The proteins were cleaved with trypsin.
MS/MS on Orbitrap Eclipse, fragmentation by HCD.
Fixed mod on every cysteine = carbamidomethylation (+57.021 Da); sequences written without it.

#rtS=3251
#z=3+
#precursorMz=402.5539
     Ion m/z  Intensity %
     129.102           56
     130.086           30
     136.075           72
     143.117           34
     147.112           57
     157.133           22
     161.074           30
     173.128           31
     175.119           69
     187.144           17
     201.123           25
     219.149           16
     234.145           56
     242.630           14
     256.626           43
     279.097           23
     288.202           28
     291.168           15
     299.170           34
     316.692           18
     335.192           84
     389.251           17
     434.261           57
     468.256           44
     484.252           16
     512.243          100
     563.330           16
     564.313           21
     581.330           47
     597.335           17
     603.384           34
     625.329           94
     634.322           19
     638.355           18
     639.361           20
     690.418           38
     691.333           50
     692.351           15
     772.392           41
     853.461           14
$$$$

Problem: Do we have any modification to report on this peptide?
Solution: Modifications to report: none.

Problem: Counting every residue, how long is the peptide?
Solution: Its length is 10 residues.

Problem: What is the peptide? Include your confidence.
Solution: PREELFVTSK, 0.99

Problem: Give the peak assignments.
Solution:
- 147.11: y1
- 234.15: y2
- 335.19: y3
- 434.26: y4
- 581.33: y5
- 291.17: y5++
- 512.24: b4
- 256.63: b4++
- 625.33: b5
- 772.39: b6
- 129.10: y1-H2O
- 130.09: y1-NH3
- 853.46: b7-H2O
- 484.25: a4
- 597.34: a5
- 173.13: internal-VT-CO
- 201.12: internal-VT

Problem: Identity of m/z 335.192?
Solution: The peak at m/z 335.192 is assigned to y3, which represents the last 3 residues (TSK), charge 1+.

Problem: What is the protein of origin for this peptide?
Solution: Aldo-keto reductase family 1 member A1 (AKR1A1, O70473), residues 70 to 79.